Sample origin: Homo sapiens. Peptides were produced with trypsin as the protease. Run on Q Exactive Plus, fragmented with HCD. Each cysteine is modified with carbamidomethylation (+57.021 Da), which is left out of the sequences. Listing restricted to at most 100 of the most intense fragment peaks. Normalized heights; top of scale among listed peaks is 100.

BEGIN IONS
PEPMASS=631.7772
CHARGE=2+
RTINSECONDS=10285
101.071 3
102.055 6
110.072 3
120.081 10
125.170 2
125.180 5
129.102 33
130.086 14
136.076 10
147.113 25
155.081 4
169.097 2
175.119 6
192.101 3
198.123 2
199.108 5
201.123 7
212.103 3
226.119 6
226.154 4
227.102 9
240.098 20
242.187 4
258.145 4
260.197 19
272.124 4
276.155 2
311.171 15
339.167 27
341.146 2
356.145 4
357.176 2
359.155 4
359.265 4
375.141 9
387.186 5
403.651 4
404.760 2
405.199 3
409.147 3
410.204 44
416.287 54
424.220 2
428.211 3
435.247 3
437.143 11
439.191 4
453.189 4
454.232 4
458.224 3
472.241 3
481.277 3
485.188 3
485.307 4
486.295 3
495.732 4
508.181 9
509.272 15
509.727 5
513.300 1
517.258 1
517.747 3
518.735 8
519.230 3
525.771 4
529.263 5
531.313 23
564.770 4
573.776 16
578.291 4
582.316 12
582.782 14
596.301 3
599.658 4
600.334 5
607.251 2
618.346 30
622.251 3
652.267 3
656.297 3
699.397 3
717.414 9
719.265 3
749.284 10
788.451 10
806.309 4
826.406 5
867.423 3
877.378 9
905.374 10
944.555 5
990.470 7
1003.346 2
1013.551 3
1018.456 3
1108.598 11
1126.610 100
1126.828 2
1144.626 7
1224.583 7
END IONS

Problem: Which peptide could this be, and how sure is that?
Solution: AS(ph)GVAVS(ph)DGVIK
Est. probability: 99%
Close rivals: none found

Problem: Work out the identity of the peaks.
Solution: 147.113 is y1; 260.197 is y2; 359.265 is y3; 416.287 is y4; 531.313 is y5; 1003.346 is b10; 129.102 is y1-18; 130.086 is y1-17; 242.187 is y2-18; 513.300 is y5-18; 600.334 is y6-98; 341.146 is y6-17(2+); 699.397 is y7-98; 749.284 is b8-98; 806.309 is b9-98; 905.374 is b10-98; 1018.456 is b11-98; 582.782 is parent-98(2+); 272.124 is internal-DGV

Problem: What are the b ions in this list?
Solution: b10.

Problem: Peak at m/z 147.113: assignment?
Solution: Identity of m/z 147.113: y1 - the last residue (K), charge 1+.

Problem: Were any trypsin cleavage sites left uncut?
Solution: Missed sites: 0.